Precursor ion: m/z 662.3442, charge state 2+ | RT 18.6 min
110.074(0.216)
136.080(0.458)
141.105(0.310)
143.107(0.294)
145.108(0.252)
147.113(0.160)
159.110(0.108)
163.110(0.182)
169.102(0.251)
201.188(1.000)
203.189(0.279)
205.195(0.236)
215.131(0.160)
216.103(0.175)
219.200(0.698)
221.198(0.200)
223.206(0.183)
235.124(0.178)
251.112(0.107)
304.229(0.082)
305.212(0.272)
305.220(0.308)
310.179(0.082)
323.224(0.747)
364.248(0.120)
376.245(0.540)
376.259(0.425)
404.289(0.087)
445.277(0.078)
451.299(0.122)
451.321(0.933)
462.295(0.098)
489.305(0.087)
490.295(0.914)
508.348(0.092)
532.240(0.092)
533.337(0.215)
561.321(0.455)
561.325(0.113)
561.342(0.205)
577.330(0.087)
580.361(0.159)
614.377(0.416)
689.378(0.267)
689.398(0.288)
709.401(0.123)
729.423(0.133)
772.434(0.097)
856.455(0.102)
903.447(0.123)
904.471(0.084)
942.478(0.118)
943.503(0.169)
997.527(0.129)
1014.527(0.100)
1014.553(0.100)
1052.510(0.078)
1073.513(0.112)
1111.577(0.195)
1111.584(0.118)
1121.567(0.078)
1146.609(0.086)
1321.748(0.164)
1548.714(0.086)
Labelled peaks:
305.212  intact tag
310.179  b3
451.321  y1
580.361  y2
709.401  y3
856.455  y4
943.503  y5
997.527  y6-17
1014.553  y6
1111.584  y7
Match: (+42.01)-AVPASFEEK(+304.21) (confidence 90%)
PTMs: acetylation on the N-terminus and an iTRAQ 8-plex tag on K9; Formula: C53[13C]7H94N13[15N]O19; Theoretical neutral mass: 1322.7025 Da; Explained intensity: 15%; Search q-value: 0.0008; Precursor neutral mass: 1322.674 Da

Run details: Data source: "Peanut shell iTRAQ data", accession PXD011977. Origin (species): Arachis hypogaea. Sample details: run type: fraction series; material: shell; extract: high-pH reversed-phase peptide fraction; itraq channels: mixed treatment conditions. Digestion of the proteins employed trypsin. Instrument = TripleTOF 5600.